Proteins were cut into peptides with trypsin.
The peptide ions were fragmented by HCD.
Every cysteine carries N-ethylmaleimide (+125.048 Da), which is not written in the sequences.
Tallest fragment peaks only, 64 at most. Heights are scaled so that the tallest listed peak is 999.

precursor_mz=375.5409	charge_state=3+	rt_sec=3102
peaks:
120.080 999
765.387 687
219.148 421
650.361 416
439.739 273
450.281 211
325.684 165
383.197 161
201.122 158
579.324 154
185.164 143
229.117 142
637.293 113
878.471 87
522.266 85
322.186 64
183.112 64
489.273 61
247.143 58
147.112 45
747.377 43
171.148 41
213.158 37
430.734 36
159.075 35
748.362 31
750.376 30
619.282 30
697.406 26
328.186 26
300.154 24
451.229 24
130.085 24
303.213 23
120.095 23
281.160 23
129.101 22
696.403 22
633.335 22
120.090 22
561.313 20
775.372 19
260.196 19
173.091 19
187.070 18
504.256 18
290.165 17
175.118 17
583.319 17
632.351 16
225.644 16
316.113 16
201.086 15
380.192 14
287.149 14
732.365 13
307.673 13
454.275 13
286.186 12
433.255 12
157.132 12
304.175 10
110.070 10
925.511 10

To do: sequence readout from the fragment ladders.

Precursor m/z = 375.5409, charge = 3+, neutral mass = 1123.601 Da.

y-ion ladder, read starting at the C-terminus, from H2O plus a proton (19.018):
y1 147.112: +128.094 = K
y2 303.213: +156.101 = R
y3 450.281: +147.068 = F
y4 579.324: +129.043 = E
y5 650.361: +71.037 = A
y6 765.387: +115.026 = D
y7 878.471: +113.084 = L/I
Final y -> MH+: 246.14 = a gap that may be F + V (this step gives no order)

From these steps alone: <gap 246.14>LDAEFRK. Read L as L or I.

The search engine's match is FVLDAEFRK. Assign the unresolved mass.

246.14: FV, 246.137 by calculation
Peptide mass: 1123.603 Da (calculated).

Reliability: high
Marked peaks: 120.08 = imm F, 129.10 = y1-H2O+, 130.09 = y1-NH3+, 147.11 = y1+, 159.08 = internal-DA-CO, 173.09 = internal-AE-CO, 185.16 = internal-VL-CO, 187.07 = internal-DA, 201.09 = internal-AE, 201.12 = internal-LD-CO, 213.16 = internal-VL, 219.15 = a2+, 225.64 = y3++, 229.12 = internal-LD, 247.14 = b2+, 281.16 = y4-H2O++, 286.19 = y2-NH3+, 290.17 = y4++, 300.15 = internal-LDA, 303.21 = y2+, 304.18 = internal-FR, 316.11 = internal-DAE, 325.68 = y5++, 328.19 = internal-VLD, 383.20 = y6++, 430.73 = y7-H2O++, 433.26 = y3-NH3+, 439.74 = y7++, 450.28 = y3+, 489.27 = y8++, 504.26 = internal-AEFR, 561.31 = y4-H2O+, 579.32 = y4+, 632.35 = y5-H2O+, 633.34 = y5-NH3+, 650.36 = y5+, 747.38 = y6-H2O+, 748.36 = y6-NH3+, 765.39 = y6+, 878.47 = y7+